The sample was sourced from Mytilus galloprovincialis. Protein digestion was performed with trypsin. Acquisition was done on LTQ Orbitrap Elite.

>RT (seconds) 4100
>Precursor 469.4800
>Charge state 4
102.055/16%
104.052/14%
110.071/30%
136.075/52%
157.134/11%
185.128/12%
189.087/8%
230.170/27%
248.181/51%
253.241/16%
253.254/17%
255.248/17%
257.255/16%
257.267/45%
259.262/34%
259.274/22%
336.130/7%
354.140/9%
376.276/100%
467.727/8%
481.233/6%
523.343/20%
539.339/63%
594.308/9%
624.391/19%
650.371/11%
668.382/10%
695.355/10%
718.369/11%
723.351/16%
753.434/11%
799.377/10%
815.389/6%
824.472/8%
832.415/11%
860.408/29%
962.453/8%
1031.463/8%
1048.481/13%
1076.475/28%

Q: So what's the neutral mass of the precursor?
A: 1873.891 Da = 4 × (m/z − 1.00728).

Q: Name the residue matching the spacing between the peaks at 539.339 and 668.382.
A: They sit 129.043 apart, and that matches glutamate (E) (residue mass 129.043).

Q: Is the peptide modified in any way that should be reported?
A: Yes. The peptide carries the following: a TMT 6/10/11-plex tag on the N-terminus and a TMT 6/10/11-plex tag on K11.

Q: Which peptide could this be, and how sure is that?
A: [+229.1629]-DTHESYNMEYK[+229.1629]
How sure: 99%

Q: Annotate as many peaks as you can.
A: 376.276 -> y1, 539.339 -> y2, 136.075 -> Imm-Y, 110.071 -> Imm-H, 1076.475 -> b7, 230.170 -> tag ion, 102.055 -> Imm-E, 104.052 -> Imm-M, 650.371 -> y3-H2O, 799.377 -> b5, 668.382 -> y3, 354.140 -> internal HES, 336.130 -> internal HES-H2O

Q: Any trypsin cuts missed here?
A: No missed cleavages.

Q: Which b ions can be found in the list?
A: b5 and b7.

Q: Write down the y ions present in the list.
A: y1, y2 and y3.